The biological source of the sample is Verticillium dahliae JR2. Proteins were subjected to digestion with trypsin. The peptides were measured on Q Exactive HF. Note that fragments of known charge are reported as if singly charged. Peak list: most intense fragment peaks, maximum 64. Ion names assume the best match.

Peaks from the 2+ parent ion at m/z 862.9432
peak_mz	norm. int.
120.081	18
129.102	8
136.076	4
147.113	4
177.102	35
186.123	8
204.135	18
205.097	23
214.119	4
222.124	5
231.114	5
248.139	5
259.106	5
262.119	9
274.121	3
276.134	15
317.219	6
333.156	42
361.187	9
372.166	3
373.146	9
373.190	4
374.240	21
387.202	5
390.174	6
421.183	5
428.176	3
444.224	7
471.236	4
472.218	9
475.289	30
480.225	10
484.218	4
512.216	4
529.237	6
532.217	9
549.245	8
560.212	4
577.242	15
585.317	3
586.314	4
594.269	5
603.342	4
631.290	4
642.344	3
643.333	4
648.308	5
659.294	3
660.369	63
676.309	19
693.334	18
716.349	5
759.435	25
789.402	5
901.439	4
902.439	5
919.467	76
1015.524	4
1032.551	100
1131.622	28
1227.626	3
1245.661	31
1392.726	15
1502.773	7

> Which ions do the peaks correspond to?
imm F at 120.081 | y1-H2O at 129.102 | y1 at 147.113 | a2 at 177.102 | y2-H2O at 186.123 | y2 at 204.135 | b2 at 205.097 | internal NV at 214.119 | internal FQ-CO at 248.139 | internal FN at 262.119 | internal IC[Carbamidomethyl] at 274.121 | internal FQ at 276.134 | y3 at 317.219 | b3 at 333.156 | internal FNV at 361.187 | internal VIC[Carbamidomethyl] at 373.190 | y4 at 374.240 | y5 at 475.289 | b4 at 480.225 | b5-NH3 at 577.242 | y6-NH3 at 586.314 | b5 at 594.269 | y6 at 603.342 | y7 at 660.369 | b6-NH3 at 676.309 | b6 at 693.334 | y8 at 759.435 | y9-NH3 at 902.439 | y9 at 919.467 | y10-NH3 at 1015.524 | y10 at 1032.551 | y11 at 1131.622 | y12 at 1245.661 | y13 at 1392.726 | y14-H2O at 1502.773

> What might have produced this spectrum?
GFQFNVIC[Carbamidomethyl]VGQTGLGK
Confidence in the match: 99%

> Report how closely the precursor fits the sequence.
Against the calculated m/z of 862.9431, the error is +0.2 ppm.

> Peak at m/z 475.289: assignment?
m/z 475.289 is identified as y5, representing the last 5 residues (TGLGK), charge 1+.

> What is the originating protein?
Septin-type G domain-containing protein (VDGE_07169, A0A444SAZ5), residues 33 to 48 (other genes whose proteins hold it: 1).

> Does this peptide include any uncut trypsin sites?
It has none.